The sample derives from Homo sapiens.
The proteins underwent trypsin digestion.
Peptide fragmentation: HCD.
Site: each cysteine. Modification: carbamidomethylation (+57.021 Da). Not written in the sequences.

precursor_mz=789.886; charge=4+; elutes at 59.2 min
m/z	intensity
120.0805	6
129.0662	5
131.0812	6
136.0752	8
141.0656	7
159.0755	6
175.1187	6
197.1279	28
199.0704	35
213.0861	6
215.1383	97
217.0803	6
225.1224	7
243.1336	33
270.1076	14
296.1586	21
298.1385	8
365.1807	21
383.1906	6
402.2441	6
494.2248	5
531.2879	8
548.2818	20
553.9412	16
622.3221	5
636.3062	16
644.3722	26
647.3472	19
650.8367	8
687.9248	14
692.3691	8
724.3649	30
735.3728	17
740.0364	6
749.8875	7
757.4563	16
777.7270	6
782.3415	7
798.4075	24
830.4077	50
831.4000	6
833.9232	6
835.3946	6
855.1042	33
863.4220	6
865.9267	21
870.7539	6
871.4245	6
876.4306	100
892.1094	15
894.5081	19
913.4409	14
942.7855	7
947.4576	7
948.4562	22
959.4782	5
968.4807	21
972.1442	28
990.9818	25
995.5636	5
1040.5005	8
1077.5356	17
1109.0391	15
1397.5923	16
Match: EIASEPAELHVSYAPDFGTM(+15.99)THLLENLR, probability 0.99
Modifications: oxidation on M20; Calculated mass: 3155.5234 Da; Explained intensity: 71%; Bond coverage: 19 of 27; Protein match: Matrilin-4 (MATN4, O95460); Location: 535-562; Measured neutral mass: 3155.515 Da
Assignments: 876.4306 is y23^3+, 215.1383 is a2, 830.4077 is y14^2+, 199.0704 is int. SE-H2O, 243.1336 is b2, 724.3649 is y12^2+, 972.1442 is y26^3+, 644.3722 is y5, 990.9818 is y17^2+, 798.4075 is y14-CH4SO^2+, 948.4562 is y25^3+, 296.1586 is b3-H2O, 865.9267 is y15^2+, 548.2818 is int. PAELH, 894.5081 is y7, 647.3472 is int. PAELHV, 757.4563 is y6, 553.9412 is y14^3+, 1109.0391 is y19^2+, 136.0752 is imm Y, 650.8367 is y11^2+, 692.3691 is y12-CH4SO^2+, 1040.5005 is y18^2+, 531.2879 is y4, 298.1385 is int. EPA, 141.0656 is int. AS-H2O, 947.4576 is y16^2+, 225.1224 is b2-H2O, 131.0812 is int. AS-CO, 833.9232 is y15-CH4SO^2+, 217.0803 is int. SE, 402.2441 is y3, 383.1906 is b4-H2O, 175.1187 is y1, 159.0755 is int. AS, 120.0805 is imm F, 213.0861 is int. PD, 622.3221 is y10^2+, 995.5636 is y8